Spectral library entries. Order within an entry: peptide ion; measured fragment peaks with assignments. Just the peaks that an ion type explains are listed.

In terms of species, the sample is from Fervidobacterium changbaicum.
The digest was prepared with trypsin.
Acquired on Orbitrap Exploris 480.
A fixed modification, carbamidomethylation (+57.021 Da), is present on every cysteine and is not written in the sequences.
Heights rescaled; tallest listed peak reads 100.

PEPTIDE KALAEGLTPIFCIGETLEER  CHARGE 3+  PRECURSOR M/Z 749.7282
120.081 → 47 "immonium F"
133.043 → 13 "immonium C(cam)"
143.116 → 2 "internal-GL-CO"
171.113 → 2 "internal-GL"
175.119 → 13 "y1"
183.149 → 17 "internal-PI-CO"
185.127 → 3 "internal-AL"
211.144 → 12 "internal-PI"
304.162 → 12 "y2"
308.107 → 12 "internal-FC"
358.212 → 3 "internal-PIF"
383.729 → 3 "b8-H2O++"
432.254 → 4 "b9-H2O++"
433.202 → 6 "y3"
513.305 → 3 "b5"
518.241 → 3 "internal-PIFC"
546.287 → 8 "y4"
647.334 → 17 "y5"
655.416 → 2 "a7"
683.404 → 8 "b7"
756.457 → 3 "a8"
766.443 → 17 "b8-H2O"
776.377 → 12 "y6"
784.455 → 36 "b8"
815.388 → 8 "y7-H2O"
833.399 → 100 "y7"
881.514 → 3 "b9"
946.482 → 38 "y8"
994.592 → 29 "b10"
1106.514 → 24 "y9"
1141.663 → 11 "b11"
1253.583 → 18 "y10"
Est. probability: 99%